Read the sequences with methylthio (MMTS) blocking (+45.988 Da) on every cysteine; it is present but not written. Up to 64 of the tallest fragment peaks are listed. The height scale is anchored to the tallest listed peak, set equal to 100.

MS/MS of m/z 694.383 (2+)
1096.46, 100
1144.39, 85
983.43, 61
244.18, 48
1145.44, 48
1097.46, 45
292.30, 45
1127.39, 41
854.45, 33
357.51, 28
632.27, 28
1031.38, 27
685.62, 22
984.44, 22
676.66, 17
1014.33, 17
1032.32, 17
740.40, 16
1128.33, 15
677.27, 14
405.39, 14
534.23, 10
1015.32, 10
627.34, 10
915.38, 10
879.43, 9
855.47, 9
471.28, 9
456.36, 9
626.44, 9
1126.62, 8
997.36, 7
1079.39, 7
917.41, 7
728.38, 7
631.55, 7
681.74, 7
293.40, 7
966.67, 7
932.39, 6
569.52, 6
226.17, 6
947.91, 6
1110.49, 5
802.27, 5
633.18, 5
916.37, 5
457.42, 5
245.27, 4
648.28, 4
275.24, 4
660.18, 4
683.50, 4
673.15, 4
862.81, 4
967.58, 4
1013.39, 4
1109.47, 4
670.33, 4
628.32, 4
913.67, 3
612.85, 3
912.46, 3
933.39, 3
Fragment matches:
- y2, 244.18
- y4, 456.36
- y5, 569.52
- y6, 683.50
- y7, 740.40
- y8, 854.45
- y9, 983.43
- y10, 1096.46
- y11^2, 612.85
- b2, 292.30
- b3, 405.39
- b4, 534.23
- b5, 648.28
- b8, 932.39
- b9, 1031.38
- b10, 1144.39
- y2-H2O, 226.17
- b2-NH3, 275.24
- b7-NH3, 802.27
- b8-NH3, 915.38
- b9-H2O, 1013.39
- b9-NH3, 1014.33
- b10-H2O, 1126.62
- a6, 677.27
- precursor-H2O^2, 685.62
- y8 13C, 855.47
- b8-NH3 13C, 916.37
- b8 13C, 933.39
- y9 13C, 984.44
- b9-NH3 13C, 1015.32
- b9 13C, 1032.32
- y10 13C, 1097.46
- b10 13C, 1145.44
Proposed peptide: YQIENGNIVIPK, 99%
PTMs: none
Molecular formula: C63H102N16O19
Calculated mass: 1386.7507 Da
Matched intensity: 72%
Cleavages seen: 10 of 11
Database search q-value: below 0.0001
Order not fixed by the main ion series: P11-K12

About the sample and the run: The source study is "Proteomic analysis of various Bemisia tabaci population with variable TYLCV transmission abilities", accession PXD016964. This sample is of Bemisia tabaci origin. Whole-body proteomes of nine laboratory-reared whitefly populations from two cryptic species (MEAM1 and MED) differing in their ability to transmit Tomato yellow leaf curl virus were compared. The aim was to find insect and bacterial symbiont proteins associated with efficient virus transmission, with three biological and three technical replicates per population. Sample details: material: whole adult insects; medium: cotton seedlings. Digestion was done with trypsin. Tandem mass spectra were obtained on LTQ Orbitrap Velos. Fragments were measured at unit resolution, so match them within 0.5 m/z.